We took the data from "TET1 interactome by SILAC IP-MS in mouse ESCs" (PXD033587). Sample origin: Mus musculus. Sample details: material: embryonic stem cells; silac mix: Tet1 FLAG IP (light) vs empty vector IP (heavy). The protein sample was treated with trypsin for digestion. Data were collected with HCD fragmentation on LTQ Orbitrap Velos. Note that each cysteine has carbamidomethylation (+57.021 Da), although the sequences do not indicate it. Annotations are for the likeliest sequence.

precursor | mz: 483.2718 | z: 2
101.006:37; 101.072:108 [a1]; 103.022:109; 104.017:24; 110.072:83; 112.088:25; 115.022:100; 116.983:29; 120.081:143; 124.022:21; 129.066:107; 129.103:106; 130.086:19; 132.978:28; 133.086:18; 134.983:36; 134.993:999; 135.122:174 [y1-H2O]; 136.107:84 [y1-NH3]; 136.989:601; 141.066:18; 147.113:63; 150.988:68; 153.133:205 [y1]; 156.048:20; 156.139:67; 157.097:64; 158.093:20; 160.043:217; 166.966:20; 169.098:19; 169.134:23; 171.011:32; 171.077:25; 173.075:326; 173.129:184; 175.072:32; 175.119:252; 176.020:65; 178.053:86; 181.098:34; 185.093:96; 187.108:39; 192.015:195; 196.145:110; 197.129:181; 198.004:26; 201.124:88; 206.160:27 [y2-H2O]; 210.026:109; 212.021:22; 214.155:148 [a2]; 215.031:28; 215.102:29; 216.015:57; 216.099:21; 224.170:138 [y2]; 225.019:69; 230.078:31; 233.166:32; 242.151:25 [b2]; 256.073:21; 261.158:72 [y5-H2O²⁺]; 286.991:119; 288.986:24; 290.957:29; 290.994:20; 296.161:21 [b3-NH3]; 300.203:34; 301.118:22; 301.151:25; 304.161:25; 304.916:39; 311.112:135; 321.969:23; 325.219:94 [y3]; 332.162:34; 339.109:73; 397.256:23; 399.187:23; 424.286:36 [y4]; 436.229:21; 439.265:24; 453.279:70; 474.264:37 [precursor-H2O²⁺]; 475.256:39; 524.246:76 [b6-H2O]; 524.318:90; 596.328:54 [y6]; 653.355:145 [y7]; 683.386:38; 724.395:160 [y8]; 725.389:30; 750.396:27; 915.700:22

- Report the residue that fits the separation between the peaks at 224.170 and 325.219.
  Here the gap is 101.049, a match for threonine (T) with its residue mass of 101.048.

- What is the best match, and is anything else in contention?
  QIAGGDVTAK[Label:13C(6)], secure

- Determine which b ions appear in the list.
  b2.